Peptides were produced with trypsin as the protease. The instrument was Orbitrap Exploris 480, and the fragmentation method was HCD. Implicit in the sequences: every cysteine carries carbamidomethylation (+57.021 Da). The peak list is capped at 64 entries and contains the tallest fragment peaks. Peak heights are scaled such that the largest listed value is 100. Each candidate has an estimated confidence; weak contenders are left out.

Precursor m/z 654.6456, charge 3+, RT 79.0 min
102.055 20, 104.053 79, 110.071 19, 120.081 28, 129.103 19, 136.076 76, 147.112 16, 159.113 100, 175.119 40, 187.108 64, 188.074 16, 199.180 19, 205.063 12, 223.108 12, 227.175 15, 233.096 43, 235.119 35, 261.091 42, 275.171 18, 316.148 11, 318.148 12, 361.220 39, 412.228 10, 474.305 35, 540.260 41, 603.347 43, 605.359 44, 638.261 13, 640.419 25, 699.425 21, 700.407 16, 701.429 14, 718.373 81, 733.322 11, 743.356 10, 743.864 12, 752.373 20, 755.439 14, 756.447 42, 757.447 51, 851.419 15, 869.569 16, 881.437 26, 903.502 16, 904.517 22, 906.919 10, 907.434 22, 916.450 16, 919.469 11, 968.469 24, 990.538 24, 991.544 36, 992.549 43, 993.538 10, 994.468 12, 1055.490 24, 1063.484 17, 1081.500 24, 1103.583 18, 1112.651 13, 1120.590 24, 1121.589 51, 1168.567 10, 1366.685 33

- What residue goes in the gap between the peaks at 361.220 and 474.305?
  Here the gap is 113.085, a match for leucine or isoleucine (L/I) with its residue mass of 113.084.

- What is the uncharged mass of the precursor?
  Computed: 1960.915 Da. Method: (m/z − 1.00728) × 3.

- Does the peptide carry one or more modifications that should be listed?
  Modifications to report: none.

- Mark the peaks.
  175.119 = y1 +R | 361.220 = y3 +SV | 474.305 = y4 +I | 603.347 = y5 +E | 718.373 = y6 +D | 881.437 = y7 +Y | 968.469 = y8 +S | 1366.685 = y12 | 752.373 = y13++ +H | 851.419 = y15++ +TP | 261.091 = b2 +ME | 907.434 = b8 | 994.468 = b9 +S | 1081.500 = b10 +S | 743.864 = y13-NH3++ | 1063.484 = b10-H2O | 233.096 = a2 | 159.113 = internal-SV-CO | 187.108 = internal-SV | 235.119 = internal-PH | 102.055 = E immonium | 104.053 = M immonium | 110.071 = H immonium | 136.076 = Y immonium

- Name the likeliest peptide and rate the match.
  METPHPTLSSYDEISVR, firm, 99%

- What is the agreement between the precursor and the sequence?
  The calculated m/z comes out at 654.6473, for an error of -2.6 ppm.

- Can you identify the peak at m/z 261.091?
  m/z: 261.091 | Ion: b2 | Description: the first 2 residues (ME), charge 1+